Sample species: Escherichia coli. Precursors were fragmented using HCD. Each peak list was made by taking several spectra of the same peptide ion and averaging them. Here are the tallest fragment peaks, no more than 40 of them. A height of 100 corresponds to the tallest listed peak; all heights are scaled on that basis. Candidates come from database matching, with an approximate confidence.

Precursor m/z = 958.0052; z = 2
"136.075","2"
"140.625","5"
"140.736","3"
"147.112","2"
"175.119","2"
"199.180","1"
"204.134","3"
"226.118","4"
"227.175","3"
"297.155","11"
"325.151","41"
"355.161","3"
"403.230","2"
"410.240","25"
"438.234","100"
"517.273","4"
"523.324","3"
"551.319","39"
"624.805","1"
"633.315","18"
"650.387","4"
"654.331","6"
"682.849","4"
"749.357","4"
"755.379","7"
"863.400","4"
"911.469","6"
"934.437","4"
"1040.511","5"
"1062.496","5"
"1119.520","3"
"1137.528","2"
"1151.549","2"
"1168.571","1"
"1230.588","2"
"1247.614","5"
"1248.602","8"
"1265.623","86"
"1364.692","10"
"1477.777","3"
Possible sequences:
#1 Q[Gln->pyro-Glu]NVLLVPQEGVTHNAQGK (near certain)
Modifications: cyclisation to pyroglutamate on Q1; Calculated mass: 1913.9959 Da; Share of listed intensity explained: 92%; Protein match: Multidrug resistance protein MdtE (mdtE, P37636); Residues: 299-316; Residues the ladder does not order: Q1-V3, G10-V11, A15-Q16
Fragment matches: y(1) (147.112), y(2) (204.134), y(4) (403.230), y(5) (517.273), y(6) (654.331), y(7) (755.379), y(9) (911.469), y(10) (1040.511), y(11) (1168.571), y(12) (1265.623), y(12)(2+) (633.315), y(13) (1364.692), y(13)(2+) (682.849), y(14) (1477.777), b(3) (325.151), b(4) (438.234), b(5) (551.319), b(6) (650.387), y(11)-NH3 (1151.549), y(12)-H2O (1247.614), y(12)-NH3 (1248.602), y(12)-NH3(2+) (624.805), a(3) (297.155), a(4) (410.240), a(5) (523.324), internal LL-CO (199.180), internal PQ (226.118), internal LL (227.175), internal PQE (355.161)